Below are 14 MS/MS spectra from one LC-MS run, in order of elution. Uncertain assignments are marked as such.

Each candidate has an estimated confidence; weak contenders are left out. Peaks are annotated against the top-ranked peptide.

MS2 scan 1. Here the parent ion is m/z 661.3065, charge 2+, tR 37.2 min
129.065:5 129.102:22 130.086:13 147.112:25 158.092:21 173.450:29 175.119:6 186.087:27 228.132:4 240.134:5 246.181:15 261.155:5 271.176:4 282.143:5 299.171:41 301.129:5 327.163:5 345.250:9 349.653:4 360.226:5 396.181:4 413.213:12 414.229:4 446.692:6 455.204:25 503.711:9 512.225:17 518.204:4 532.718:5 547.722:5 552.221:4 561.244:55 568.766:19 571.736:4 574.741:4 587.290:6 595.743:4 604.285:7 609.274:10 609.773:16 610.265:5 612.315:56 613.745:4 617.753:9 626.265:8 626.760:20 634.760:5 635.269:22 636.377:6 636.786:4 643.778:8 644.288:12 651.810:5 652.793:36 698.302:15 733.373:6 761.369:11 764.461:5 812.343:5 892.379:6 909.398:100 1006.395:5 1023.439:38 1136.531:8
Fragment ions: 175.119 [y1 +R] | 561.244 [y4 +PC[+58.0055]Q] | 698.302 [y5 +H] | 349.653 [y5++] | 812.343 [y6 +N] | 909.398 [y7 +P] | 455.204 [y7++] | 1023.439 [y8 +N] | 512.225 [y8++] | 1136.531 [y9 +L] | 568.766 [y9++] | 604.285 [y10++ +A] | 186.087 [b2 +NA] | 299.171 [b3 +L] | 413.213 [b4 +N] | 761.369 [b7 +PNH] | 892.379 [y7-NH3] | 446.692 [y7-NH3++] | 503.711 [y8-NH3++] | 282.143 [b3-NH3] | 158.092 [a2] | 271.176 [a3] | 733.373 [a7] | 652.793 [parent-NH3++] | 228.132 [internal LN]
Peptide candidates:
1. NALNPNHPC[+58.0055]QR | probable

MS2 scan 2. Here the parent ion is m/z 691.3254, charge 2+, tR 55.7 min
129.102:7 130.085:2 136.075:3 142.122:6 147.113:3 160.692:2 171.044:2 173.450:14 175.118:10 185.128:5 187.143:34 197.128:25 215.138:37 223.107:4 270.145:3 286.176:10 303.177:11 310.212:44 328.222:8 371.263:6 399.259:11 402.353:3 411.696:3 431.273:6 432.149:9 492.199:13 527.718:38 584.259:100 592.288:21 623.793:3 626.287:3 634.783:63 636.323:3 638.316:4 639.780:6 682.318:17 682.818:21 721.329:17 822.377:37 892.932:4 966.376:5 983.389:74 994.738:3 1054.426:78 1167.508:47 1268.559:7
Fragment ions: 175.118 [y1 +R] | 303.177 [y2 +Q] | 431.273 [y3 +K] | 592.288 [y4 +C[+58.0055]] | 721.329 [y5 +E] | 822.377 [y6 +T] | 411.696 [y6++] | 983.389 [y7 +C[+58.0055]] | 492.199 [y7++] | 1054.426 [y8 +A] | 527.718 [y8++] | 1167.508 [y9 +L] | 584.259 [y9++] | 1268.559 [y10 +T] | 634.783 [y10++] | 215.138 [b2 +IT] | 328.222 [b3 +L] | 399.259 [b4 +A] | 197.128 [b2-H2O] | 310.212 [b3-H2O] | 187.143 [a2] | 371.263 [a4] | 682.318 [parent-H2O++] | 682.818 [parent-NH3++] | 185.128 [internal LA] | 286.176 [internal TLA]
Peptide candidates:
1. ITLAC[+58.0055]TEC[+58.0055]KQR | probable

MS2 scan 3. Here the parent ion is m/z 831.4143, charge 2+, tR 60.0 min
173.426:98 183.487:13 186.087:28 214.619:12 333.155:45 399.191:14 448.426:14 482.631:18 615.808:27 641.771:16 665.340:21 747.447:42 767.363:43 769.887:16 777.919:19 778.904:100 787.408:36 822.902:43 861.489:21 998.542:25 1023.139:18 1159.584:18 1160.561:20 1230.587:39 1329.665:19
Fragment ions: 747.447 [y6] | 861.489 [y7 +N] | 998.542 [y8 +H] | 1159.584 [y9 +C[+58.0055]] | 1230.587 [y10 +A] | 615.808 [y10++] | 1329.665 [y11 +V] | 665.340 [y11++] | 186.087 [b2 +AN] | 333.155 [b3 +F] | 822.902 [parent-NH3++]
Peptide candidates:
1. ANFVAC[+58.0055]HNPAYIRK | probable

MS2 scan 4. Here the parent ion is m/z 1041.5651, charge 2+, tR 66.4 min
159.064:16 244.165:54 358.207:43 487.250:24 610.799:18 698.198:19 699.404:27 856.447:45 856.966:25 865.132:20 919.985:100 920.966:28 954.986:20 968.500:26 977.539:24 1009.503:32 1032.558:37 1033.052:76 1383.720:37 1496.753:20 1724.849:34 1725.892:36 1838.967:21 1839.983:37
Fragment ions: 244.165 [y2 +PK] | 358.207 [y3 +N] | 487.250 [y4 +E] | 699.404 [y6 +IV] | 856.447 [y16++] | 920.966 [y17++ +E] | 1383.720 [b13] | 1838.967 [b17] | 919.985 [b17++] | 968.500 [b18++ +P] | 1032.558 [parent-H2O++] | 1033.052 [parent-NH3++] | 1839.983 [b17 isotope]
Peptide candidates:
1. LKEGVGLEATRNDIVENPK | probable

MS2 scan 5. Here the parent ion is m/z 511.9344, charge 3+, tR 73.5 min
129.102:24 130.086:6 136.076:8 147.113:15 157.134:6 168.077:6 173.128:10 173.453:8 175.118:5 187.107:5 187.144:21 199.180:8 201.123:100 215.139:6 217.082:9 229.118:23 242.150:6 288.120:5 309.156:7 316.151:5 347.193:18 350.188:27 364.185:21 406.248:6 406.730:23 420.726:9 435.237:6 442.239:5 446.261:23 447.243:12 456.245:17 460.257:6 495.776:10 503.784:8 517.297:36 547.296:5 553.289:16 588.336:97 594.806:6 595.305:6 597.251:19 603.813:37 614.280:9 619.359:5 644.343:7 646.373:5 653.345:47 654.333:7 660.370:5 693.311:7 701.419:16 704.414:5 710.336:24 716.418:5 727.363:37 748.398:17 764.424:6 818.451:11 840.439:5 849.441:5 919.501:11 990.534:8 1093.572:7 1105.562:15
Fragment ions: 147.113 [y1 +K] | 406.248 [y3 +MK] | 704.414 [y6 +AQV] | 818.451 [y7 +N] | 919.501 [y8 +T] | 460.257 [y8++] | 990.534 [y9 +A] | 495.776 [y9++] | 1105.562 [y10 +D] | 553.289 [y10++] | 603.813 [y11++ +T] | 653.345 [y12++ +V] | 229.118 [b2 +DI] | 129.102 [y1-H2O] | 130.086 [y1-NH3] | 594.806 [y11-H2O++] | 595.305 [y11-NH3++] | 644.343 [y12-H2O++] | 201.123 [a2] | 288.120 [internal TDA] | 316.151 [internal VTD]
Peptide candidates:
1. DIVTDATNAQVMKK | confident

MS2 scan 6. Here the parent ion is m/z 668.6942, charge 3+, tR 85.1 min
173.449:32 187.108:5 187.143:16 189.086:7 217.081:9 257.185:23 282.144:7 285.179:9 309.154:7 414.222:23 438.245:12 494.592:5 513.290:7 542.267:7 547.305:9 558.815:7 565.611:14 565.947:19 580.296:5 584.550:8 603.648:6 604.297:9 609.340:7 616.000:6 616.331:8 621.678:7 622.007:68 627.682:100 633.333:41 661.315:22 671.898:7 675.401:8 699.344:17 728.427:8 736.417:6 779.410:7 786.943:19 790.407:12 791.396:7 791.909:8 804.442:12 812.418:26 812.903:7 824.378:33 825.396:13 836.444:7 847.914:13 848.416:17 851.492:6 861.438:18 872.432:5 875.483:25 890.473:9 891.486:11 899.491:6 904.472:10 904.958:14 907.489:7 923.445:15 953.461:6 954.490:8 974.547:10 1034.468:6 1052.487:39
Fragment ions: 547.305 [y5] | 675.401 [y6 +K] | 804.442 [y7 +E] | 875.483 [y8 +A] | 438.245 [y8++] | 974.547 [y9 +V] | 558.815 [y11++ +AA] | 671.898 [y13++ +LI] | 736.417 [y14++ +E] | 786.943 [y15++ +T] | 899.491 [y17-NH3++]
Peptide candidates:
1. (ac)-M(ox)NKTELIAAVAEKAELSK | probable

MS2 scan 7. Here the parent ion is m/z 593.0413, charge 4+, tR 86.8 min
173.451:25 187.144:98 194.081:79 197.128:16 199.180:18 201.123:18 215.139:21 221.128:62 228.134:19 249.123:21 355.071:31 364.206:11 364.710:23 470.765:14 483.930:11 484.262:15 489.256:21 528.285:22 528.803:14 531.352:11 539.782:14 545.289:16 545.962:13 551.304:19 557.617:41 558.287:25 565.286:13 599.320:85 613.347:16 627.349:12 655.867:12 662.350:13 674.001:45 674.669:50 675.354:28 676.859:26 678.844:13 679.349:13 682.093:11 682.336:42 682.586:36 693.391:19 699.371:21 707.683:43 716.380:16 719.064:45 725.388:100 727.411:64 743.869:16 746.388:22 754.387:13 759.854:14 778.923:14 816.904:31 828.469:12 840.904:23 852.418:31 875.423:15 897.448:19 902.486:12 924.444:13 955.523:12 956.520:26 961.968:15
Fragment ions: 675.354 [y11++] | 840.904 [y14++ +SED] | 897.448 [y15++ +I] | 674.001 [y17+++ +PE] | 707.683 [y18+++ +T] | 249.123 [b2 +TF] | 961.968 [b17++] | 924.444 [b16-H2O++] | 221.128 [a2]
Peptide candidates:
1. TFTPEISEDKRTEMVTGWNK | probable

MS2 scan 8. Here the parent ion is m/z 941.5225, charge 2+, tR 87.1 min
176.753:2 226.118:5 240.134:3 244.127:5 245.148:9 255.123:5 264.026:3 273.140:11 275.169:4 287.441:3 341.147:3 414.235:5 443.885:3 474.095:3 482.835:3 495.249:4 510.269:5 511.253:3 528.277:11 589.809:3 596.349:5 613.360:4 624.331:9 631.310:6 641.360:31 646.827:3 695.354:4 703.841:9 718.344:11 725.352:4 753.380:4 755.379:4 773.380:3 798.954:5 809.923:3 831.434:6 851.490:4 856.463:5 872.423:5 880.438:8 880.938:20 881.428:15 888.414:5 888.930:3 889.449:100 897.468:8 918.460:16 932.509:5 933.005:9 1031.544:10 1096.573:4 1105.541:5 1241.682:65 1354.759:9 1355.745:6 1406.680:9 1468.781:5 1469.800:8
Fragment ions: 275.169 [y2 +QK] | 631.310 [y6] | 718.344 [y7 +S] | 831.434 [y8 +L] | 918.460 [y9 +S] | 1031.544 [y10 +L] | 1241.682 [y12 +PI] | 1354.759 [y13 +L] | 798.954 [y15++ +KN] | 856.463 [y16++ +D] | 414.235 [b4] | 528.277 [b5 +N] | 641.360 [b6 +L] | 851.490 [b8 +PI] | 510.269 [b5-H2O] | 511.253 [b5-NH3] | 624.331 [b6-NH3] | 613.360 [a6] | 932.509 [parent-H2O++] | 933.005 [parent-NH3++] | 244.127 [internal DK]
Peptide candidates:
1. VADKNLPILSLSGGNQQK | confident

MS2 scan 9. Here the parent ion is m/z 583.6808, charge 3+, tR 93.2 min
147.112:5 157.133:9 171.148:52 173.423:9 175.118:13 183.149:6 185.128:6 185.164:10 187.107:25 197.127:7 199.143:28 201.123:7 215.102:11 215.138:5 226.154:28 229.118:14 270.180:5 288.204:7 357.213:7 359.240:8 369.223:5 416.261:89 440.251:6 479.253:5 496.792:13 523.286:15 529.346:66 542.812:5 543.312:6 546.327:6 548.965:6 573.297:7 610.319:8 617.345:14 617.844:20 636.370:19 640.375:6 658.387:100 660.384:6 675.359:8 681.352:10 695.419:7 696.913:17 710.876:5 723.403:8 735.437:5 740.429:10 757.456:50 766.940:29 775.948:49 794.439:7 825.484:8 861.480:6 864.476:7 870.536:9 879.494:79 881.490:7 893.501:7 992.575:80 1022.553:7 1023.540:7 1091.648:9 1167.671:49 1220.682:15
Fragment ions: 175.118 [y1 +R] | 288.204 [y2 +I] | 359.240 [y3 +A] | 416.261 [y4 +G] | 529.346 [y5 +I] | 658.387 [y6 +E] | 757.456 [y7 +V] | 870.536 [y8 +I] | 1167.671 [y11 +PAE] | 696.913 [y13++ +PK] | 740.429 [y14++ +S] | 775.948 [y15++ +A] | 825.484 [y16++ +V] | 199.143 [b2 +VV] | 270.180 [b3 +A] | 357.213 [b4 +S] | 879.494 [b9] | 440.251 [b9++] | 992.575 [b10 +I] | 496.792 [b10++] | 1091.648 [b11 +V] | 546.327 [b11++] | 1220.682 [b12 +E] | 640.375 [y6-H2O] | 766.940 [y15-H2O++] | 861.480 [b9-H2O] | 171.148 [a2] | 157.133 [internal AI-CO] | 185.128 [internal AI] | 201.123 [internal VE-CO] | 226.154 [internal PK] | 229.118 [internal VE] | 523.286 [internal PKPAE] | 636.370 [internal PKPAEI]
Peptide candidates:
1. VVASPKPAEIVEIGAIR | confident

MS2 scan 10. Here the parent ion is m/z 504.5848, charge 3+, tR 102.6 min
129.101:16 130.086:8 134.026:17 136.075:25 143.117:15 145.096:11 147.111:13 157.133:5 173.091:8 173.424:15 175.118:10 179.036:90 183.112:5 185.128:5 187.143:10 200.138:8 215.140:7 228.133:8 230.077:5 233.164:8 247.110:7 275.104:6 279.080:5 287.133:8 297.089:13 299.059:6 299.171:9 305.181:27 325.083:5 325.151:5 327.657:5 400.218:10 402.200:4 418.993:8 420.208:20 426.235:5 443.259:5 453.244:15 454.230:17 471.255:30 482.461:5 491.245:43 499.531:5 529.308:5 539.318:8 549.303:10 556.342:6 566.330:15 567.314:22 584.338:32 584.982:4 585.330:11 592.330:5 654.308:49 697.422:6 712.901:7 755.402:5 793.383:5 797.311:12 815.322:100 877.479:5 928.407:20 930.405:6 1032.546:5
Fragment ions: 147.111 [y1 +K] | 305.181 [y3 +GT] | 420.208 [y4 +D] | 491.245 [y5 +A] | 654.308 [y6 +Y] | 327.657 [y6++] | 815.322 [y7 +C[+58.0055]] | 928.407 [y8 +I] | 173.091 [b2 +TA] | 287.133 [b3 +N] | 400.218 [b4 +I] | 471.255 [b5 +A] | 584.338 [b6 +L] | 697.422 [b7 +I] | 129.101 [y1-H2O] | 130.086 [y1-NH3] | 402.200 [y4-H2O] | 797.311 [y7-H2O] | 453.244 [b5-H2O] | 454.230 [b5-NH3] | 566.330 [b6-H2O] | 567.314 [b6-NH3] | 145.096 [a2] | 443.259 [a5] | 556.342 [a6] | 157.133 [internal IA-CO] | 185.128 [internal IA] | 200.138 [internal NI-CO] | 228.133 [internal NI] | 247.110 [internal IC[+58.0055]-CO] | 275.104 [internal IC[+58.0055]] | 297.089 [internal C[+58.0055]Y-CO] | 299.171 [internal ANI] | 325.083 [internal C[+58.0055]Y] | 136.075 [Y immonium]
Peptide candidates:
1. TANIALIC[+58.0055]YADGTK | probable

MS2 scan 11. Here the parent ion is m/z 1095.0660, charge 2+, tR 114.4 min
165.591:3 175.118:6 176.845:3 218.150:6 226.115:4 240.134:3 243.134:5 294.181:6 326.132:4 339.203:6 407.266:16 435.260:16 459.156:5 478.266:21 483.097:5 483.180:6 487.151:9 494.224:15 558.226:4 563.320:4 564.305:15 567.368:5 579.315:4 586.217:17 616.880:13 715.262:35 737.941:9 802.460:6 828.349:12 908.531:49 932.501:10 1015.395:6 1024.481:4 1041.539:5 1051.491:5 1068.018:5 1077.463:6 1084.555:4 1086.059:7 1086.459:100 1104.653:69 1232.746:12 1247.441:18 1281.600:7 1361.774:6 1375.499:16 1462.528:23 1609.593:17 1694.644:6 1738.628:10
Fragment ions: 175.118 [y1 +R] | 908.531 [y9] | 1104.653 [y11 +PV] | 1232.746 [y12 +K] | 616.880 [y12++] | 1361.774 [y13 +E] | 737.941 [y14++ +L] | 802.460 [y15++ +E] | 932.501 [y17++ +C[+58.0055]V] | 326.132 [b3 +[-17.0265]-QVD] | 487.151 [b4 +C[+58.0055]] | 586.217 [b5 +V] | 715.262 [b6 +E] | 828.349 [b7 +L] | 1281.600 [b11] | 459.156 [a4] | 558.226 [a5] | 1086.059 [parent-H2O++] | 243.134 [internal EL] | 294.181 [internal PVP]
Peptide candidates:
1. [-17.0265]-QVDC[+58.0055]VELEKPVPGPGQALIR | probable

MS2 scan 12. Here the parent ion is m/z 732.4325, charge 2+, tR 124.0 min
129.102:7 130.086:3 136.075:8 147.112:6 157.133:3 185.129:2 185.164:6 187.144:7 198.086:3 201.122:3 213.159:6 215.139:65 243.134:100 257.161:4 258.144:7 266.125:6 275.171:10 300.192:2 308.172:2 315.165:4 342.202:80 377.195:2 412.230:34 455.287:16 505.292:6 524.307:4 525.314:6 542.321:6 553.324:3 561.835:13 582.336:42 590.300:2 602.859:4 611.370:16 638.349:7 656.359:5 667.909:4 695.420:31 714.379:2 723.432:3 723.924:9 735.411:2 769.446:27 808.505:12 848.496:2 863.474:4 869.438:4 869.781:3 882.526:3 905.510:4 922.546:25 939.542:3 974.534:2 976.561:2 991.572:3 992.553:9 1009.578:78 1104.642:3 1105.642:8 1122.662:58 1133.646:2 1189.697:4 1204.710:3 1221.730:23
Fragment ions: 147.112 [y1 +K] | 582.336 [y6] | 695.420 [y7 +L] | 808.505 [y8 +L] | 656.359 [b6] | 769.446 [b7 +L] | 882.526 [b8 +L] | 129.102 [y1-H2O] | 130.086 [y1-NH3] | 638.349 [b6-H2O] | 723.432 [parent-H2O++] | 723.924 [parent-NH3++]
Peptide candidates:
1. VAKVEELLAGLHGK | probable

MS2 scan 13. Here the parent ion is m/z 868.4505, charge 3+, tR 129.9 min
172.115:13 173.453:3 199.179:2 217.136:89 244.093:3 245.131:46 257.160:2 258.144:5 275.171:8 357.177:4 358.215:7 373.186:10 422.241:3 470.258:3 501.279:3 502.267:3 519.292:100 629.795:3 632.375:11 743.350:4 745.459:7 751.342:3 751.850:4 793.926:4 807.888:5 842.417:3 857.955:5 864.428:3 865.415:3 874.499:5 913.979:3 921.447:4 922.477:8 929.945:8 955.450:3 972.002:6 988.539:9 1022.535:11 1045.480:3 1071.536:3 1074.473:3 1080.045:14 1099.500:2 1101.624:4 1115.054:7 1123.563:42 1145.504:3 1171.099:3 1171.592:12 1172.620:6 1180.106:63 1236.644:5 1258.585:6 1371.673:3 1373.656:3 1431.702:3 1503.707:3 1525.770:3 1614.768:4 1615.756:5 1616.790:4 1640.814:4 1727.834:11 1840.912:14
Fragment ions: 275.171 [y2 +QK] | 422.241 [y3 +F] | 519.292 [y4 +P] | 632.375 [y5 +I] | 745.459 [y6 +L] | 874.499 [y7 +E] | 988.539 [y8 +N] | 1101.624 [y9 +L] | 793.926 [y13++] | 857.955 [y14++ +Q] | 922.477 [y15++ +E] | 972.002 [y16++ +V] | 1022.535 [y17++ +T] | 1080.045 [y18++ +D] | 1123.563 [y19++ +S] | 1180.106 [y20++ +L] | 1236.644 [y21++ +I] | 245.131 [b2 +MI] | 358.215 [b3 +L] | 751.850 [b13++] | 865.415 [b15++ +LN] | 929.945 [b16++ +E] | 257.160 [y2-H2O] | 258.144 [y2-NH3] | 501.279 [y4-H2O] | 502.267 [y4-NH3] | 1071.536 [y18-NH3++] | 1115.054 [y19-NH3++] | 1171.099 [y20-H2O++] | 1171.592 [y20-NH3++] | 743.350 [b13-NH3++] | 217.136 [a2] | 244.093 [internal NE] | 357.177 [internal VEQ] | 373.186 [internal PFQ] | 470.258 [internal LNEL]
Peptide candidates:
1. MILSDTVEQREEALNELIPFQK | confident

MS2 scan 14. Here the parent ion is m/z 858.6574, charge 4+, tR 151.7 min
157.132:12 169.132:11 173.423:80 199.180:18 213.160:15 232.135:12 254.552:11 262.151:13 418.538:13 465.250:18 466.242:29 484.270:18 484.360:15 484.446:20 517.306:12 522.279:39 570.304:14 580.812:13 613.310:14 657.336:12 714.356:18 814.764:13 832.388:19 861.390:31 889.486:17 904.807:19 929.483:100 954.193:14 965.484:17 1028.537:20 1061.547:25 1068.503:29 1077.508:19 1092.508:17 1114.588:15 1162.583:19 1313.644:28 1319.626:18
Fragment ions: 262.151 [y2 +SR] | 466.242 [y4 +GF] | 613.310 [y5 +F] | 714.356 [y6 +T] | 861.390 [y7 +M(ox)] | 1313.644 [b13] | 657.336 [b13++]
Peptide candidates:
1. AALTADKIAEEAEFFSFGTNDLTQM(ox)TFGFSR | possible

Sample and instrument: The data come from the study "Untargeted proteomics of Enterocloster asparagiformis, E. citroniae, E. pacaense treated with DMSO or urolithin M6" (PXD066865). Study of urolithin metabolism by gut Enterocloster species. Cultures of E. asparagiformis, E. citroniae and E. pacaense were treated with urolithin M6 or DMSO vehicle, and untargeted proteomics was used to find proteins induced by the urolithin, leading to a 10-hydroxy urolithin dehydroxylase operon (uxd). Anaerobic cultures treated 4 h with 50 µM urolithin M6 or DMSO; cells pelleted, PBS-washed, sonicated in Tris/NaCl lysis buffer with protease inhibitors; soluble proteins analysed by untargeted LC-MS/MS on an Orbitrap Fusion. The sample: material: cell lysate; treatment: vehicle (DMSO); time: 4 h. Cleavage enzyme: trypsin. MS/MS acquired on Orbitrap Fusion.